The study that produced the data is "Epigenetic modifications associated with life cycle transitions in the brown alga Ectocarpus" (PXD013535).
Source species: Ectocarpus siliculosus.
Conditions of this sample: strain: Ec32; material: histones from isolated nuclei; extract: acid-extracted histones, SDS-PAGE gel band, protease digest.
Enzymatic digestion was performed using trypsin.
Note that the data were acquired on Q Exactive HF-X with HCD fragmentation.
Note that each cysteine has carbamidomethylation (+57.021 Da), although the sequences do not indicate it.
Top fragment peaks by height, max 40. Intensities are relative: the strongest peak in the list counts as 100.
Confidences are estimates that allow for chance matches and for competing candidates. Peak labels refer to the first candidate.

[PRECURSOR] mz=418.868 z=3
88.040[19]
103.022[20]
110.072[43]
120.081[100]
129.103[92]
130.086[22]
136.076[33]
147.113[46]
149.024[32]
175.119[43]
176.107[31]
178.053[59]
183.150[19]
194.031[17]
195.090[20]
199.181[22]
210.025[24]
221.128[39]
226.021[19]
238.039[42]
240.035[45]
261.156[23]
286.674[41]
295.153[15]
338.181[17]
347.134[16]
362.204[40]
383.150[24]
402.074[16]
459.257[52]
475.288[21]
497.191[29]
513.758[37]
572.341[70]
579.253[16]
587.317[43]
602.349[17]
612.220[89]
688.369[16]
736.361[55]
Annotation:
mz,ion
147.11,y(1) +K
261.16,y(2) +N
362.20,y(3) +T
475.29,y(4) +L
572.34,y(5) +P
286.67,y(5)^2+
195.09,b(2) +HG
383.15,b(4) +GM
497.19,b(5) +N
612.22,b(6) +D
129.10,y(1)-H2O
130.09,y(1)-NH3
88.04,immonium D
110.07,immonium H
Top candidate: HGGMNDAPLTNK 99%
Molecular formula: C51H83N17O18S
Monoisotopic mass: 1253.5823 Da
Explained intensity: 41%
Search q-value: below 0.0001
Measured neutral mass: 1253.582 Da
Residues the ladder does not order: H1-G2, G3-M4